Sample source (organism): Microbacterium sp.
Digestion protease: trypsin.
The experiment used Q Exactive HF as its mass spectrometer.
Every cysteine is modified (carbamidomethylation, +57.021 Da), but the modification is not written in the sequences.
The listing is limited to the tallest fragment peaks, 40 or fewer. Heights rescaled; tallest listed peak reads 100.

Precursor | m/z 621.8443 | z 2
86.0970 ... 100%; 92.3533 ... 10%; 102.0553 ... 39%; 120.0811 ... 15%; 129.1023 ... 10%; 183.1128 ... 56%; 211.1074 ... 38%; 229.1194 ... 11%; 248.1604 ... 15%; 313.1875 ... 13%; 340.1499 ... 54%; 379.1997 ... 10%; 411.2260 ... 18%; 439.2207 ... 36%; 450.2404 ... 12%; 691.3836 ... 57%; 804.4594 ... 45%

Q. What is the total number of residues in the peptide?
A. The peptide has 11 residues.

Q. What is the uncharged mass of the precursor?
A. Applying (m/z − 1.00728) × 2 yields 1241.674 Da.

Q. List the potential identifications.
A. (-17.03)-QVEVILQAMTK [very strong]

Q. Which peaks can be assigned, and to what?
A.
  86.10 immonium L/I
  102.06 immonium E
  129.10 y1-H2O
  183.11 a2
  211.11 b2
  229.12 int VE
  248.16 y2
  313.19 int LQA
  340.15 b3
  379.20 y3
  411.23 a4
  439.22 b4
  450.24 y4
  691.38 y6
  804.46 y7